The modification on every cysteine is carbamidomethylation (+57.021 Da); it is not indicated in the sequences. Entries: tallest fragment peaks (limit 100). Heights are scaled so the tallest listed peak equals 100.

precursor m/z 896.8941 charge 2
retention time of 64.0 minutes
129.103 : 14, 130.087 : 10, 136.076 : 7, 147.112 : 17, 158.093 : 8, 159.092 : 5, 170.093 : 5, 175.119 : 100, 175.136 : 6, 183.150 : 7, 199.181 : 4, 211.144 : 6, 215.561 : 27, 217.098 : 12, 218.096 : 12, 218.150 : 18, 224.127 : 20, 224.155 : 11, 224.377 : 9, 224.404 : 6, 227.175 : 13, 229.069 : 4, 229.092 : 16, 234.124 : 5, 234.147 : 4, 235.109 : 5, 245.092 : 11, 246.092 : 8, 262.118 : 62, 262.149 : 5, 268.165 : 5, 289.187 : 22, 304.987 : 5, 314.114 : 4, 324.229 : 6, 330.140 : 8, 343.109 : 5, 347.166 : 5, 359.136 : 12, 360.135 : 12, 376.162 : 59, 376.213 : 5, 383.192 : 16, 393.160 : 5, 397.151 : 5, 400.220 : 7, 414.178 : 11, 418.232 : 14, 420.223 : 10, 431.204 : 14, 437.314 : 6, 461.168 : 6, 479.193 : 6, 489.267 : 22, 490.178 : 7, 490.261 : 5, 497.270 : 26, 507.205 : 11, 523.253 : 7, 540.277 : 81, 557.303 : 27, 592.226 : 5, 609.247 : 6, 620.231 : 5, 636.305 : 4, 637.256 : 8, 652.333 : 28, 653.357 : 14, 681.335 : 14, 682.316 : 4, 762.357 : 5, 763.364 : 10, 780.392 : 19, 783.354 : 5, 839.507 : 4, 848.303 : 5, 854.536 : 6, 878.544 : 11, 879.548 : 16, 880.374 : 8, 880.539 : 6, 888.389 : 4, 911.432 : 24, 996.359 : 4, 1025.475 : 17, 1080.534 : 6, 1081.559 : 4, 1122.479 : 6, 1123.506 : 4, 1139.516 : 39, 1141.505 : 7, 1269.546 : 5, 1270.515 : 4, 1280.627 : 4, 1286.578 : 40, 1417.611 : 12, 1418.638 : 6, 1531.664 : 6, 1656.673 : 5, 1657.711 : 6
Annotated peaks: 147.11 is y1 +K, 218.15 is y2 +A, 289.19 is y3 +A, 489.27 is y5 +GE[Methyl], 652.33 is y6 +Y, 780.39 is y7 +Q, 911.43 is y8 +M, 1025.48 is y9 +N, 1139.52 is y10 +N, 1286.58 is y11 +F, 1417.61 is y12 +M, 1531.66 is y13 +N, 262.12 is b2 +FN, 376.16 is b3 +N, 507.21 is b4 +M, 129.10 is y1-H2O, 130.09 is y1-NH3, 763.36 is y7-NH3, 1122.48 is y10-NH3, 1269.55 is y11-NH3, 245.09 is b2-NH3, 359.14 is b3-NH3, 490.18 is b4-NH3, 996.36 is b8-NH3, 234.12 is a2, 888.39 is prec-NH3^2, 360.14 is internal-NNM, 393.16 is internal-NMF, 136.08 is Imm-Y
Candidate: FNNMFNNMQYGE[Methyl]AAK
Estimated probability: 0.45
Close rivals: another sequence or form (0.55)

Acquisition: Digested with trypsin. MS2 spectra: HCD, acquired on Q Exactive HF-X.